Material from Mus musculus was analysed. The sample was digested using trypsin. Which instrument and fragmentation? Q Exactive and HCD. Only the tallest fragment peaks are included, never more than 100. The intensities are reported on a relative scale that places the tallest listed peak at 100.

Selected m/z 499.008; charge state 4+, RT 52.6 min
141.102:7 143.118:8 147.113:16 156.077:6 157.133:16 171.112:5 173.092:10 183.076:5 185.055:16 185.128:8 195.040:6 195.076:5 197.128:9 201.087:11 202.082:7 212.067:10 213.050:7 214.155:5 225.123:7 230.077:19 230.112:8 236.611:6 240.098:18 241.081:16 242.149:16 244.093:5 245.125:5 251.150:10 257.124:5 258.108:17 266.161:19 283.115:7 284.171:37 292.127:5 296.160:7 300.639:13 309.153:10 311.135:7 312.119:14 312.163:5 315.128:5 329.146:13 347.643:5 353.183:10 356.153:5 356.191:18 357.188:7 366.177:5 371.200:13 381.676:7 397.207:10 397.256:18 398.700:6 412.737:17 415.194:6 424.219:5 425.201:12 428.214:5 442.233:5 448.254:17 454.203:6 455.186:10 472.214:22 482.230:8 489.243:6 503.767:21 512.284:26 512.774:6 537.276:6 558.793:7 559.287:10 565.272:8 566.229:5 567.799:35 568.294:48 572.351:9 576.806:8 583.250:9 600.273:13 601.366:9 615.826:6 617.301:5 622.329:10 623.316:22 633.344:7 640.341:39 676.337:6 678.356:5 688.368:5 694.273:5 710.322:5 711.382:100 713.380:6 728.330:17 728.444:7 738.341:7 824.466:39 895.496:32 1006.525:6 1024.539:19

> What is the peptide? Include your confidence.
1. DNK(gg)QQLQEALAQDLHK, 99%

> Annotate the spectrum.
y6: 711.382
y10-NH3(2+): 568.294
y5: 640.341
y7: 824.466
y2: 284.171
y10-H2O(2+): 567.799
y8: 895.496
y4: 512.284
b3: 472.214
y5-NH3: 623.316
y9-H2O(2+): 503.767
y9: 1024.539
y2-H2O: 266.161
b2: 230.077
y6(2+): 356.191
y3: 397.256
internal-QE-H2O: 240.098
internal-QE: 258.108
b5: 728.330
y8(2+): 448.254
y7(2+): 412.737
y1: 147.113
internal-QL: 242.149
internal-AL-CO: 157.133
internal-K(gg)Q: 371.200
internal-QEA: 329.146
b4: 600.273
b4(2+): 300.639
internal-EA: 201.087
y5-H2O: 622.329
internal-EA-CO: 173.092
b3-NH3: 455.186
internal-LH: 251.150
b2-H2O: 212.067
b4-NH3: 583.250
y10(2+): 576.806
internal-AL: 185.128
internal-QE-CO: 230.112
internal-QEA-H2O: 311.135
b2-NH3: 213.050
y11(2+): 633.344
a2: 202.082
internal-NK(gg): 357.188
y9(2+): 512.774
b3-H2O: 454.203
y9-H2O: 1006.525
b3(2+): 236.611
internal-QQ: 257.124
internal-LAQD: 428.214
y12-H2O(2+): 688.368
internal-EA-H2O: 183.076
internal-QD: 244.093
internal-AQD: 315.128
internal-DLH: 366.177
b4-NH3(2+): 292.127
internal-QL-CO: 214.155
internal-LQEA: 442.233
b5-H2O: 710.322
y5-NH3(2+): 312.163
b5-NH3(2+): 356.153

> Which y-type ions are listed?
y1, y2, y3, y4, y5, y6, y7, y8, y9, y10 and y11.

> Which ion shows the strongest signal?
m/z 711.382 is labelled y6, which refers to the last 6 residues (AQDLHK), charge 1+.